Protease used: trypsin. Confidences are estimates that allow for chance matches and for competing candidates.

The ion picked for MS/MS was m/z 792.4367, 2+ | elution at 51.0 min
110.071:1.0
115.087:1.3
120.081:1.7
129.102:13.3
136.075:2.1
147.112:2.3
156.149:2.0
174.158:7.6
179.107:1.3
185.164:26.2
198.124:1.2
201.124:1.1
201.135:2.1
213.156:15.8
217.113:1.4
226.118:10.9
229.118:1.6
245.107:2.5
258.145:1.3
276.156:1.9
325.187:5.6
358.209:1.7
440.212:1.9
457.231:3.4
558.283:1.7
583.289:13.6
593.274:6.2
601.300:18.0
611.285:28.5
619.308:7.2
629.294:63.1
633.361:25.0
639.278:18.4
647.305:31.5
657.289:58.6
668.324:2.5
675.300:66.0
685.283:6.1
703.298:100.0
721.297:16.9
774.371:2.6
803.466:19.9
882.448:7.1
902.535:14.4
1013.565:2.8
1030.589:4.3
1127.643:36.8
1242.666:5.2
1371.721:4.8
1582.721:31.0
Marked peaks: 147.112 [y1 +K]; 276.156 [y2 +E]; 633.361 [y5 +PFL]; 803.466 [y7 +VA]; 902.535 [y8 +V]; 1030.589 [y9 +Q]; 1127.643 [y10 +P]; 1242.666 [y11 +D]; 1371.721 [y12 +E]; 213.156 [b2 +LV]; 457.231 [b4 +ED]; 129.102 [y1-H2O]; 258.145 [y2-H2O]; 1013.565 [y9-NH3]; 185.164 [a2]; 325.187 [int PQV]; 440.212 [int DPQV]; 120.081 [immonium F]
Candidate peptides:
- LVEDPQVVAPFLEK - 99%
PTMs: none
Molecular formula: C74H118N16O22
Mass error: -1.1 ppm
Explained intensity: 26%
Neutral mass: 1582.859 Da